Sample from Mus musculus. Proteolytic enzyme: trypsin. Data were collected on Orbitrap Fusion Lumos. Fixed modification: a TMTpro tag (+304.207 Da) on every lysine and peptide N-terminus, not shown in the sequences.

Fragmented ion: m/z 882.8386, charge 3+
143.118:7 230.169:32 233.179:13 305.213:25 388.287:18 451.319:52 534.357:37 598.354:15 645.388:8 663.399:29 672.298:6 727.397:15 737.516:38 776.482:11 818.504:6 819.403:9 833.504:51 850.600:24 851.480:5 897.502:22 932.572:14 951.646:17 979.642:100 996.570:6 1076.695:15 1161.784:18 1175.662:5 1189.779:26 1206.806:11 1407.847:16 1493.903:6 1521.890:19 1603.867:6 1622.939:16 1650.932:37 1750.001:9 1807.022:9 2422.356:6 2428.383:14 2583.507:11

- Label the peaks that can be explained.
  451.319 (y1), 598.354 (y2), 727.397 (y3), 897.502 (y5), 996.570 (y6), 737.516 (b1), 850.600 (b2), 979.642 (b3), 1076.695 (b4), 1189.779 (b5), 1407.847 (b6), 1521.890 (b7), 1650.932 (b8), 1750.001 (b9), 1807.022 (b10), 534.357 (y2-CH4SO), 663.399 (y3-CH4SO), 776.482 (y4-CH4SO), 833.504 (y5-CH4SO), 932.572 (y6-CH4SO), 1175.662 (y8-CH4SO), 1603.867 (y11-CH4SO), 951.646 (a3), 1161.784 (a5), 1493.903 (a7), 1622.939 (a8), 672.298 (int. PIW(diox)NE), 305.213 (cleaved tag)

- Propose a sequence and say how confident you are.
  KLEPIW(diox)NEVGLEM(ox)K (0.90)

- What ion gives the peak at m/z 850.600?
  m/z 850.600 corresponds to b2, i.e. the first 2 residues (KL), charge 1+.

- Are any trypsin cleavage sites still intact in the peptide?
  1 missed: after K1.

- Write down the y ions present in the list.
  y1, y2, y3, y5 and y6.

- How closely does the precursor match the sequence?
  Calculated m/z 882.8379 implies an error of +0.7 ppm.